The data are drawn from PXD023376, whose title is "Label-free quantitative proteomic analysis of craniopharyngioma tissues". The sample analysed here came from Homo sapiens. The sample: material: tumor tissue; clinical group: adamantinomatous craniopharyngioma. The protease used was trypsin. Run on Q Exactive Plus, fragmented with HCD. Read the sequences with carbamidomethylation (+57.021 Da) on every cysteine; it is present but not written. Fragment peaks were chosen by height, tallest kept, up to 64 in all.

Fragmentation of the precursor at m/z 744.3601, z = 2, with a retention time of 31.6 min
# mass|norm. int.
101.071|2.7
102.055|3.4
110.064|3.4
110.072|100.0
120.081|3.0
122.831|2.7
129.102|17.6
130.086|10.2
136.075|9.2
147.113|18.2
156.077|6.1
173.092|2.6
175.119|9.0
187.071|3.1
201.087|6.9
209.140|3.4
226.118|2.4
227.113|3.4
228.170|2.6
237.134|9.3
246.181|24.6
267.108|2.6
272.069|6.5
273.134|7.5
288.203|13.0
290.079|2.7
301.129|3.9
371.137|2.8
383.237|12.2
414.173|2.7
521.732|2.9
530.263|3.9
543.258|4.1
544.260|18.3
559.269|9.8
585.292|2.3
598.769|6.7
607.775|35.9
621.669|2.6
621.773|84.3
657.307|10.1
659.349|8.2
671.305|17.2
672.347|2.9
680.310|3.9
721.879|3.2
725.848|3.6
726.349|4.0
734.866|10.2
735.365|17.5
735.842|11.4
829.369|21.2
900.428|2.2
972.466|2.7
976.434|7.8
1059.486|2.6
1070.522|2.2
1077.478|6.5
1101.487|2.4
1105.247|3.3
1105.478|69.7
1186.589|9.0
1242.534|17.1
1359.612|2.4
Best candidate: AELDREDFEHVK (prob. 0.99)
PTMs: none; Formula: C64H98N18O23; Calculated mass: 1486.7052 Da; Mass error: +0.3 ppm; Backbone bonds with an ion: 8 of 11; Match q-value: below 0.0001; Protein: Cadherin-1 (CDH1, P12830); Protein positions: 546-557; Observed mass: 1486.706 Da
Peak labels: immonium E 102.055, immonium H 110.072, immonium F 120.081, y1-H2O 129.102, y1-NH3 130.086, y1 147.113, a2 173.092, b2 201.087, int. HV-CO 209.140, y2-H2O 228.170, int. HV 237.134, y2 246.181, int. EH 267.108, y3 383.237, int. FEH 414.173, y8 2+ 530.263, b5 585.292, b10 2+ 621.773, y5 659.349, b11 2+ 671.305, parent-NH3 2+ 735.842, b7 829.369, b8 976.434, a9 1077.478, b9 1105.478, b10 1242.534